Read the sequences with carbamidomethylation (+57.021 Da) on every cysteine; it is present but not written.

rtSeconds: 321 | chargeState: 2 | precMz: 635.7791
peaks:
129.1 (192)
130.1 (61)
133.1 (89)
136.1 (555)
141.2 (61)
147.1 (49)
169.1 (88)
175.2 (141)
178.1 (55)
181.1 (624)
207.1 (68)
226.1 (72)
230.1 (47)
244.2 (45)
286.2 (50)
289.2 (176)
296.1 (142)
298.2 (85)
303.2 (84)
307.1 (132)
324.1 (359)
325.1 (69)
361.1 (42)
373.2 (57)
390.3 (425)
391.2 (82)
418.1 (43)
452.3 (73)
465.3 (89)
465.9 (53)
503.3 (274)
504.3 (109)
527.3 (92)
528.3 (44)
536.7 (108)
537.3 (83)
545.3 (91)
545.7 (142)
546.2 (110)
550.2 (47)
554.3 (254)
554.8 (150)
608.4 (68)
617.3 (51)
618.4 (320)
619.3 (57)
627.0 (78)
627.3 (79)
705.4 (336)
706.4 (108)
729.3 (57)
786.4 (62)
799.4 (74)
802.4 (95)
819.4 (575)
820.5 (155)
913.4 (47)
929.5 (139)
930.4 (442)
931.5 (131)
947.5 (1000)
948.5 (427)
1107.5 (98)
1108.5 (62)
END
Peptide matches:
1. YCQNSDISQR | 99%
Elemental formula: C50H79N17O20S | Precursor error: +2.2 ppm | Backbone bonds with an ion: 9 of 9 | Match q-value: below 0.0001 | Protein's organism: Nitrosopumilus maritimus | Order taken from the database: none
Fragment annotation:
175.2  y1
303.2  y2
390.3  y3
503.3  y4
618.4  y5
705.4  y6
819.4  y7
947.5  y8
1107.5  y9
554.3  y9^2
324.1  b2
452.3  b3
286.2  y2-17
373.2  y3-17
802.4  y7-17
929.5  y8-18
930.4  y8-17
465.3  y8-18^2
545.3  y9-18^2
296.1  a2
627.0  precursor-18^2
391.2  y3 isotope
504.3  y4 isotope
619.3  y5 isotope
706.4  y6 isotope
820.5  y7 isotope
931.5  y8-17 isotope
948.5  y8 isotope
1108.5  y9 isotope

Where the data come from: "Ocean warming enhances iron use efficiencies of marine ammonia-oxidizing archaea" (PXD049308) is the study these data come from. Derived from Nitrosopumilus maritimus SCM1. Conditions of this sample: strain: SCM1; material: whole cells; medium: trace metal clean medium with 1 mM ammonia. Enzyme used for proteolysis: trypsin. The instrument in this experiment was Orbitrap Fusion. Fragment masses are of low resolution, good to about 0.5 m/z.